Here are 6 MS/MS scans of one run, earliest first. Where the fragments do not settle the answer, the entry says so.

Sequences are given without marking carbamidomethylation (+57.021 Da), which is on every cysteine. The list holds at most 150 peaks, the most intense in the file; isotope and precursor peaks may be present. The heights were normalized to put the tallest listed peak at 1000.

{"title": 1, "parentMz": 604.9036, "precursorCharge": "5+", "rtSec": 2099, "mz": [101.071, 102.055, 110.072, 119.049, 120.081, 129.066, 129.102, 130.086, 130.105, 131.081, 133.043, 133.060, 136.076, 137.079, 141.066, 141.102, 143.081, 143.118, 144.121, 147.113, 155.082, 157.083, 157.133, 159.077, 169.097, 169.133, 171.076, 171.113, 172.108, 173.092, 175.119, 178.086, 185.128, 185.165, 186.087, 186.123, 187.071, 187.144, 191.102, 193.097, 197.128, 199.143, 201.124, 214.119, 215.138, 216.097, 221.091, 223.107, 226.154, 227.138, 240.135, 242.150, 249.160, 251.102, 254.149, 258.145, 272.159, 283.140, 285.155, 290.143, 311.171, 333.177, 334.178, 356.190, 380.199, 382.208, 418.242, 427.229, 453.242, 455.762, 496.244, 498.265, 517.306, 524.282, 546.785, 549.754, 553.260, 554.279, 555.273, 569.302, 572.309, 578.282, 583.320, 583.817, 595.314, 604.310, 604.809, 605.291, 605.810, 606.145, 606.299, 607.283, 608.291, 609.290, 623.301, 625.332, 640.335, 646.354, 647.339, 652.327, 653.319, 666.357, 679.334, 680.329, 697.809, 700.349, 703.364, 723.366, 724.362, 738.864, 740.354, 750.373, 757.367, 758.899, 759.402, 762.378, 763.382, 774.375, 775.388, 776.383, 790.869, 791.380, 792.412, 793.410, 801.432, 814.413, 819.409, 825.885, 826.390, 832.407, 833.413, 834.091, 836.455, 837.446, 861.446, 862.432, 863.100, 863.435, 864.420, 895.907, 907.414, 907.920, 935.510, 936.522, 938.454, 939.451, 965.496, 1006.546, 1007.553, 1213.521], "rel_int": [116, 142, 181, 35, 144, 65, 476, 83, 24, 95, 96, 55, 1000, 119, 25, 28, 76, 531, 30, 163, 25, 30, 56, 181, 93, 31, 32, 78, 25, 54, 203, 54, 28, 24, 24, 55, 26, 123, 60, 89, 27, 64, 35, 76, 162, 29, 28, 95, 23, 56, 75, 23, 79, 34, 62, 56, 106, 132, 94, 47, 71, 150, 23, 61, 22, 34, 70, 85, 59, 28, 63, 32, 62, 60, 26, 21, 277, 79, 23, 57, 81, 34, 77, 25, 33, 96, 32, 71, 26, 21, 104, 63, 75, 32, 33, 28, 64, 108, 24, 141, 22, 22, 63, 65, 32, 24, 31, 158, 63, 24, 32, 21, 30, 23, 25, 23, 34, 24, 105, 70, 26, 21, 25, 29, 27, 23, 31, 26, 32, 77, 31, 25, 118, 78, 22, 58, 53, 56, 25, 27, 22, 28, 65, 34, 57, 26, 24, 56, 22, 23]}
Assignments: 147.113 = y1+; 333.177 = y3+; 496.244 = y4+; 553.260 = y5+; 652.327 = y6+; 723.366 = y7+; 836.455 = y8+; 935.510 = y9+; 1006.546 = y10+; 572.309 = y11++; 862.432 = y24+++; 159.077 = b2+; 272.159 = b3+; 832.407 = b15++; 555.273 = b15+++; 129.102 = y1-H2O+; 130.086 = y1-NH3+; 258.145 = y2-H2O+; 819.409 = y8-NH3+; 141.066 = b2-H2O+; 254.149 = b3-H2O+; 131.081 = a2+; 334.178 = int(GIY); 102.055 = imm. E; 110.072 = imm. H; 133.043 = imm. C(cam); 136.076 = imm. Y; 130.105 = y1-H2O+ M+1; 137.079 = imm. Y M+1; 1007.553 = y10+ M+1
Rank 1: TGIYSSTSCHKTPDKVNHAVLAVGYGEK selected as M+1 (55%); or TGIYSSTSCHKTPDKVN(deam)HAVLAVGYGEK (30%)
The extra dalton could be deamidation or an isotope peak.

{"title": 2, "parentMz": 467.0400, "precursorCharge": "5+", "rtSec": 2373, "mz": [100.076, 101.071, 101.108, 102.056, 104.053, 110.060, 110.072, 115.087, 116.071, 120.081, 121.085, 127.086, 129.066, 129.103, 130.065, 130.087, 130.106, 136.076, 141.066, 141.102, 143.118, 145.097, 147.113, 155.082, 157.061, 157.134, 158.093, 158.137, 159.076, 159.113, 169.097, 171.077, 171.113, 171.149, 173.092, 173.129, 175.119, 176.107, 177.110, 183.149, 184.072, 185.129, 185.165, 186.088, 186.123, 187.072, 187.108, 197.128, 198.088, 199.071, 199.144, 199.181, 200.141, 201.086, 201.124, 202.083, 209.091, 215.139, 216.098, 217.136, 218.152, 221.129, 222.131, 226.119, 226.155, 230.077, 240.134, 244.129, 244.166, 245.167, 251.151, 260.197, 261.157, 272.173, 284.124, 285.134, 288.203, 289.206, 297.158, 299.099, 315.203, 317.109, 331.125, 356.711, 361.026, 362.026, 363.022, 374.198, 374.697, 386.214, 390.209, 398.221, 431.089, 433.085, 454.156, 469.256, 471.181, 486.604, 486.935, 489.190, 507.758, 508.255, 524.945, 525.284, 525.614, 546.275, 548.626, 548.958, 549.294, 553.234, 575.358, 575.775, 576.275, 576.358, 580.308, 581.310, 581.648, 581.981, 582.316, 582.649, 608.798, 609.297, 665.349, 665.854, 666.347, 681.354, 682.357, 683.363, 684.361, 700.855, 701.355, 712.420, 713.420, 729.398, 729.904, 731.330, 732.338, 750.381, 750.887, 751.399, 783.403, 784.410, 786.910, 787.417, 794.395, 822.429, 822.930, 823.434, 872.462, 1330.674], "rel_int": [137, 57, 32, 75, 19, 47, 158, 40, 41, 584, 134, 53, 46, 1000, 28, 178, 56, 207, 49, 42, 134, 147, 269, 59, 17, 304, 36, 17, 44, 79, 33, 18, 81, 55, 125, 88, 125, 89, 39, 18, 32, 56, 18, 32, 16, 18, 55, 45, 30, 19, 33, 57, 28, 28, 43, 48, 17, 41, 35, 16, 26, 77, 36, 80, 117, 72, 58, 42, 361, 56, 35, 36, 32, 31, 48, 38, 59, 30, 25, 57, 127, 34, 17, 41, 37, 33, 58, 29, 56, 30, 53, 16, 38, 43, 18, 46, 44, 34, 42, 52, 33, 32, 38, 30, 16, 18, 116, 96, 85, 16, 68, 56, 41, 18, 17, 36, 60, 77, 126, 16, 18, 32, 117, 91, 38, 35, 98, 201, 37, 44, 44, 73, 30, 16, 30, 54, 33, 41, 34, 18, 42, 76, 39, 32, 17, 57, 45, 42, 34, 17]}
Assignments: 147.113 = y1+; 244.166 = y2+; 315.203 = y3+; 575.358 = y5+; 712.420 = y6+; 356.711 = y6++; 665.349 = y11++; 729.398 = y12++; 486.604 = y12+++; 786.910 = y13++; 524.945 = y13+++; 822.429 = y14++; 548.626 = y14+++; 581.648 = y15+++; 173.092 = b2+; 489.190 = b5+; 129.103 = y1-H2O+; 130.087 = y1-NH3+; 226.155 = y2-H2O+; 155.082 = b2-H2O+; 471.181 = b5-H2O+; 145.097 = a2+; 299.099 = int(NDS-H2O); 317.109 = int(NDS); 331.125 = int(TND); 398.221 = int(IHF); 469.256 = int(HFIA); 101.108 = imm. K; 102.056 = imm. E; 110.072 = imm. H; 120.081 = imm. F; 121.085 = imm. F M+1; 130.106 = y1-H2O+ M+1; 245.167 = y2+ M+1; 486.935 = y12+++ M+1; 548.958 = y14+++ M+1; 549.294 = y14+++ M+2; 576.358 = y5+ M+1; 581.981 = y15+++ M+1; 582.316 = y15+++ M+2; 582.649 = y15+++ M+3; 665.854 = y11++ M+1; 713.420 = y6+ M+1; 729.904 = y12++ M+1; 787.417 = y13++ M+1; 822.930 = y14++ M+1; 823.434 = y14++ M+2
Rank 1: ATNDSVVADKSCEKIHFIAPK selected as M+1 (65%); or ATN(deam)DSVVADKSCEKIHFIAPK (25%)
The extra dalton could be deamidation or an isotope peak.

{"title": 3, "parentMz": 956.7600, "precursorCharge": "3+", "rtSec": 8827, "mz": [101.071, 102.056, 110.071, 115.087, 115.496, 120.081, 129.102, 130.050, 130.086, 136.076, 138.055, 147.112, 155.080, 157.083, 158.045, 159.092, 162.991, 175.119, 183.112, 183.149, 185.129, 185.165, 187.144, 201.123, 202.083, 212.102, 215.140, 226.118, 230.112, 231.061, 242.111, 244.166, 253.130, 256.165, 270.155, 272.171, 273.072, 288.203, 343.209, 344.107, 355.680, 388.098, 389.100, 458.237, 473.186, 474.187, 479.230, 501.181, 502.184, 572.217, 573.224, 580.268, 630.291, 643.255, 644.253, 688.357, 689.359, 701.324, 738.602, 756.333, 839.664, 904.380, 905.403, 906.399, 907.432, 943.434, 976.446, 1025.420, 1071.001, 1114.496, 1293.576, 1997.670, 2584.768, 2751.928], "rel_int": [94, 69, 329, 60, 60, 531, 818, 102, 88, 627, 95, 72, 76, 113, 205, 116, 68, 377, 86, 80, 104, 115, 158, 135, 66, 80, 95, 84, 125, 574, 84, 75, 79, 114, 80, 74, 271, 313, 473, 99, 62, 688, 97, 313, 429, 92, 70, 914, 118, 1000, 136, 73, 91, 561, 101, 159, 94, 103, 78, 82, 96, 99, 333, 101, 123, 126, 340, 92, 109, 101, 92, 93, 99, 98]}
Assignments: 175.119 = y1+; 272.171 = y2+; 343.209 = y3+; 458.237 = y4+; 630.291 = y6+; 701.324 = y7+; 905.403 = y9+; 976.446 = y10+; 904.380 = y18-H2O++; 120.081 = imm. F; 906.399 = y9+ M+1
Rank 1: MDDDIAALVVDNGSGMCKAGFAGDDAPR (90%)
Chemical formula: C117H186N34O44S3
Stretches of unproven order: M1-K18, G20-F21, G23-D24

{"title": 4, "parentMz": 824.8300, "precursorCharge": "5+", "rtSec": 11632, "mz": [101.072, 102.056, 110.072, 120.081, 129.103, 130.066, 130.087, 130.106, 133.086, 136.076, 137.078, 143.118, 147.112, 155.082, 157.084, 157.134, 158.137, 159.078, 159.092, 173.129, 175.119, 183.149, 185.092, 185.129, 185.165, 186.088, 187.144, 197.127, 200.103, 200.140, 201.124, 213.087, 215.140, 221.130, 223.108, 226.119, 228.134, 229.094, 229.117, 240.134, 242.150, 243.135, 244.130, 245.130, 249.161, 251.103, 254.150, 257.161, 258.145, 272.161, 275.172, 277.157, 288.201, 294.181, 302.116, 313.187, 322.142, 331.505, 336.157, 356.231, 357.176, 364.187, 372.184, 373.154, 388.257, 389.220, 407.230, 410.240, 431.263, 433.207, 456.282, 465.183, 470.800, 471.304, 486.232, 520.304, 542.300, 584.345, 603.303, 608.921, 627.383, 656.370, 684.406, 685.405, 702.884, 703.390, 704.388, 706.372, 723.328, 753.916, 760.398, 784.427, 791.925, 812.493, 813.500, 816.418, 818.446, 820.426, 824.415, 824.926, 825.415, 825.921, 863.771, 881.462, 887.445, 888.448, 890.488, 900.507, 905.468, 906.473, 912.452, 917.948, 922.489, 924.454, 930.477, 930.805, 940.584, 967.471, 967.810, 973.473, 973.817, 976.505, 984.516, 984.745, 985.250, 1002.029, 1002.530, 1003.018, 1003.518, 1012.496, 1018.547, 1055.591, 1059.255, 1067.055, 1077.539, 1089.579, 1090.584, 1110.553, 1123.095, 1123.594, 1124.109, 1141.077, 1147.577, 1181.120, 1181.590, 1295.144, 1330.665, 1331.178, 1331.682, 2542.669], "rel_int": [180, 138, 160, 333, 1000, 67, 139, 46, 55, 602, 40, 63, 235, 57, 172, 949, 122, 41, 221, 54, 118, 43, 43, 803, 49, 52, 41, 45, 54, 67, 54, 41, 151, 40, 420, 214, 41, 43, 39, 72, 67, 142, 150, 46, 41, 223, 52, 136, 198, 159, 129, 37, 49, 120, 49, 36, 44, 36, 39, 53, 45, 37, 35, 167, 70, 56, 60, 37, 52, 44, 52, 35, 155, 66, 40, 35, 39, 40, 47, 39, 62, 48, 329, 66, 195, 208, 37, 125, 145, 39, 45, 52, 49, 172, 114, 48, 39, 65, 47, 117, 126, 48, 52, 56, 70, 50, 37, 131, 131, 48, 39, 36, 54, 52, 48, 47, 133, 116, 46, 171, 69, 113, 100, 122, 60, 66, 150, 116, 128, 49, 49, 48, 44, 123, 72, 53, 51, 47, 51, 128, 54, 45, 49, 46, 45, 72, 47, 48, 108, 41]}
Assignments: 147.112 = y1+; 275.172 = y2+; 388.257 = y3+; 627.383 = y6+; 684.406 = y7+; 812.493 = y8+; 940.584 = y9+; 470.800 = y9++; 702.884 = y12++; 760.398 = y13++; 881.462 = y15++; 1002.530 = y17++; 1067.055 = y18++; 1123.594 = y19++; 1181.120 = y20++; 1295.144 = y22++; 863.771 = y22+++; 1330.665 = y23++; 887.445 = y23+++; 930.477 = y24+++; 973.473 = y25+++; 1077.539 = y28+++; 1110.553 = y29+++; 185.129 = b2+; 272.161 = b3+; 890.488 = b8+; 1018.547 = b9+; 1089.579 = b10+; 129.103 = y1-H2O+; 130.087 = y1-NH3+; 257.161 = y2-H2O+; 258.145 = y2-NH3+; 816.418 = y14-NH3++; 254.150 = b3-H2O+; 157.134 = a2+; 155.082 = int(GP); 159.078 = int(AS); 186.088 = int(AN); 200.103 = int(QA); 200.140 = int(VQ-CO); 201.124 = int(LD-CO); 215.140 = int(LE-CO); 223.108 = int(SY-CO); 226.119 = int(GPA); 228.134 = int(VQ); 229.094 = int(NN); 229.117 = int(LD); 240.134 = int(PAA); 242.150 = int(IQ); 243.135 = int(LE); 244.130 = int(DK); 249.161 = int(YL-CO); 251.103 = int(SY); 277.157 = int(YL); 302.116 = int(DW); 313.187 = int(QAL); 322.142 = int(ASY); 356.231 = int(KVQ); 357.176 = int(LEN); 364.187 = int(SYL); 372.184 = int(ENK); 456.282 = int(LDKV); 101.072 = imm. Q; 102.056 = imm. E; 136.076 = imm. Y; 159.092 = imm. W; 130.106 = y1-H2O+ M+1; 137.078 = imm. Y M+1; 158.137 = a2+ M+1; 471.304 = y9++ M+1; 685.405 = y7+ M+1; 703.390 = y12++ M+1; 813.500 = y8+ M+1; 930.805 = y24+++ M+1; 1090.584 = b10+ M+1; 1331.178 = y23++ M+1; 1331.682 = y23++ M+2
Rank 1: LASYLDKVQALEEANNDLENKIQ(deam)DWYDKKGPAAIQK (70%); or LASYLDKVQALEEANNDLEN(deam)KIQDWYDKKGPAAIQK (15%)
Same sequence; the site is what is uncertain.

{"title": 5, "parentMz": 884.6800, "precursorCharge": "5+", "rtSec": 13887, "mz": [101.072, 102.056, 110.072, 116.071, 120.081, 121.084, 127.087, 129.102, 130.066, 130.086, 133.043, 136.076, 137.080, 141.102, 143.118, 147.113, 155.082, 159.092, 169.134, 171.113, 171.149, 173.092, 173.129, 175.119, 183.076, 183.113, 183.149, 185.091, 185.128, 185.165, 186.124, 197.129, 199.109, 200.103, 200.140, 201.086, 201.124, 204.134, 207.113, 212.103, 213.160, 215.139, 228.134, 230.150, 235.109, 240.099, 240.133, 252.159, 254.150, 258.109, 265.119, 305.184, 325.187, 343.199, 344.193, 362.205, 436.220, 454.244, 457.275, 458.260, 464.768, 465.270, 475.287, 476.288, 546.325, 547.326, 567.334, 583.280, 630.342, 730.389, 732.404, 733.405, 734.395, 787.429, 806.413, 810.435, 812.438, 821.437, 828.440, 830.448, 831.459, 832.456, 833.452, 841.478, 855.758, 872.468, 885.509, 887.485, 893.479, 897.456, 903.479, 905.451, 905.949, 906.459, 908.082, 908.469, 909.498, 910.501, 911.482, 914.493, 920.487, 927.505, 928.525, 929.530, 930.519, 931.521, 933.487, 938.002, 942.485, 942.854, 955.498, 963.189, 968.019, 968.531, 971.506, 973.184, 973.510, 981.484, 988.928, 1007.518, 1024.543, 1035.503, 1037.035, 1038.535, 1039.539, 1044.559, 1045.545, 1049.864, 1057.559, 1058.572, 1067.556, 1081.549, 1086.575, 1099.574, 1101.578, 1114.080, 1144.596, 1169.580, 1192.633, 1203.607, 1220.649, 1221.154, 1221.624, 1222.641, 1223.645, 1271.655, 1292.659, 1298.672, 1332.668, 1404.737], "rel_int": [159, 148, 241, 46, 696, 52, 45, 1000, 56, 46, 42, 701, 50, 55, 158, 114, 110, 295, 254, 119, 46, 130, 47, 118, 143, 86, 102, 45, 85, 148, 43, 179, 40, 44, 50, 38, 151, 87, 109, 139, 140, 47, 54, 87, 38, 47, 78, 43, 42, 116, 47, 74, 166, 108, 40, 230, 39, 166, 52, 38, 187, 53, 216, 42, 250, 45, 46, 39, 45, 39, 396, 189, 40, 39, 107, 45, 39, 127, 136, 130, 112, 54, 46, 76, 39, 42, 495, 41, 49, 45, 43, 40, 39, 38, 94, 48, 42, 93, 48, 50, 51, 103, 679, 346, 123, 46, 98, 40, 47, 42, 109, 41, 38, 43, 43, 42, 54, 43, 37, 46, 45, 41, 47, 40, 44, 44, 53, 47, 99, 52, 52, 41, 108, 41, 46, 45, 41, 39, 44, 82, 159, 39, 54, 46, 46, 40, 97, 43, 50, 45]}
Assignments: 147.113 = y1+; 204.134 = y2+; 305.184 = y3+; 362.205 = y4+; 475.287 = y5+; 546.325 = y6+; 732.404 = y7+; 928.525 = y9+; 464.768 = y9++; 1057.559 = y10+; 1220.649 = y11+; 1404.737 = y13+; 909.498 = y17++; 920.487 = y25+++; 201.086 = b2+; 258.109 = b3+; 828.440 = b8+; 927.505 = b9+; 1203.607 = b11+; 830.448 = b15++; 1037.035 = b19++; 1086.575 = b20++; 129.102 = y1-H2O+; 130.086 = y1-NH3+; 186.124 = y2-H2O+; 344.193 = y4-H2O+; 457.275 = y5-H2O+; 458.260 = y5-NH3+; 911.482 = y9-NH3+; 1039.539 = y10-H2O+; 183.076 = b2-H2O+; 240.099 = b3-H2O+; 583.280 = b6-H2O+; 810.435 = b8-H2O+; 910.501 = b9-NH3+; 821.437 = b15-H2O++; 971.506 = b18-NH3++; 1292.659 = b23-NH3++; 102.056 = a1+; 173.092 = a2+; 143.118 = int(GI-CO); 169.134 = int(PV-CO); 171.113 = int(GI); 185.128 = int(IA); 185.165 = int(VI-CO); 197.129 = int(PV); 207.113 = int(AY-CO); 213.160 = int(VI); 215.139 = int(IT); 230.150 = int(TK); 235.109 = int(AY); 343.199 = int(VKD); 454.244 = int(PVWA); 101.072 = imm. Q; 120.081 = imm. F; 136.076 = imm. Y; 159.092 = imm. W; 121.084 = imm. F M+1; 137.080 = imm. Y M+1; 465.270 = y9++ M+1; 476.288 = y5+ M+1; 547.326 = y6+ M+1; 733.405 = y7+ M+1; 929.530 = y9+ M+1
Rank 1: EAGITEKVVFEQTKVIADNVKDWSKVVLAYEPVWAIGTGK selected as M+1 (90%)
Chemical formula: C204H321N49O60
Stretches of unproven order: E1-A2, I4-V8, F10-E11, Q12-V15, I16-N19, K21-W23, S24-V27, L28-A29, P32-V33

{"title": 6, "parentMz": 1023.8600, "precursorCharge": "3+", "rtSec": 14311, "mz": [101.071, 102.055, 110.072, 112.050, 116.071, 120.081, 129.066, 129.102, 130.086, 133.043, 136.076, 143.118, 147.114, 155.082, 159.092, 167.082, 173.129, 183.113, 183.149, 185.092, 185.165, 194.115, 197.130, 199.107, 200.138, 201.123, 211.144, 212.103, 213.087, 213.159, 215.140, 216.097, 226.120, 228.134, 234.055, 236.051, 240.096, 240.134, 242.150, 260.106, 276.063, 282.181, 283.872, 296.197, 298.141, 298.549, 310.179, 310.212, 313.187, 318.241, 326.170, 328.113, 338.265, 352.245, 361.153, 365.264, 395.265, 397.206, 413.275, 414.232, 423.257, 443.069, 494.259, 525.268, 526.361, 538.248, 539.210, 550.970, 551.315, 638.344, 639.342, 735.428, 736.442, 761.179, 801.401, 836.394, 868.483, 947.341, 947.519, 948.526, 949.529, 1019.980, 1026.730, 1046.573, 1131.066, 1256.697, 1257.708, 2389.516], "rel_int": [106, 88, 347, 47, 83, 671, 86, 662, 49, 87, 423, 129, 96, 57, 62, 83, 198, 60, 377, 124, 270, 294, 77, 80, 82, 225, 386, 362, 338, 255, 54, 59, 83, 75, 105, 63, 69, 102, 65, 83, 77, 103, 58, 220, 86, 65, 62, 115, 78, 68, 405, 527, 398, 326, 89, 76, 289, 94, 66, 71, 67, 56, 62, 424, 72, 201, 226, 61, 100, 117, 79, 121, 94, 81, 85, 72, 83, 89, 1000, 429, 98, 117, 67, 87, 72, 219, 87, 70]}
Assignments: 147.114 = y1+; 310.179 = y2+; 423.257 = y3+; 551.315 = y4+; 735.428 = y6+; 947.519 = y8+; 1046.573 = y9+; 213.159 = b2+; 413.275 = b4+; 526.361 = b5+; 129.102 = y1-H2O+; 130.086 = y1-NH3+; 395.265 = b4-H2O+; 868.483 = b8-H2O+; 185.165 = a2+; 310.212 = int(PLV); 313.187 = int(IAQ); 326.170 = int(DPL); 328.113 = int(PDD); 361.153 = int(SIC); 397.206 = int(PDIA); 525.268 = int(PDIAQ); 538.248 = int(PDDPL); 539.210 = int(PNPDD); 101.071 = imm. Q; 133.043 = imm. C(cam); 136.076 = imm. Y; 948.526 = y8+ M+1; 949.529 = y8+ M+2
Rank 1: VLLSICSLLCDPNPDDPLVPDIAQIYK selected as M+1 (80%); or VLLSICSLLCDPN(deam)PDDPLVPDIAQIYK (10%)
The extra dalton could be deamidation or an isotope peak.

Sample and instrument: In terms of species, the sample is from Homo sapiens. PBMCs cultured untreated; cytoplasmic protein fraction isolated, digested and analysed by LC-MS/MS on a Q Exactive high-resolution mass spectrometer. The sample: material: peripheral blood mononuclear cells; treatment: untreated control; extract: cytoplasmic proteins; method: LC-MS/MS, Q Exactive. Digestion of the proteins employed trypsin. Acquired with HCD fragmentation.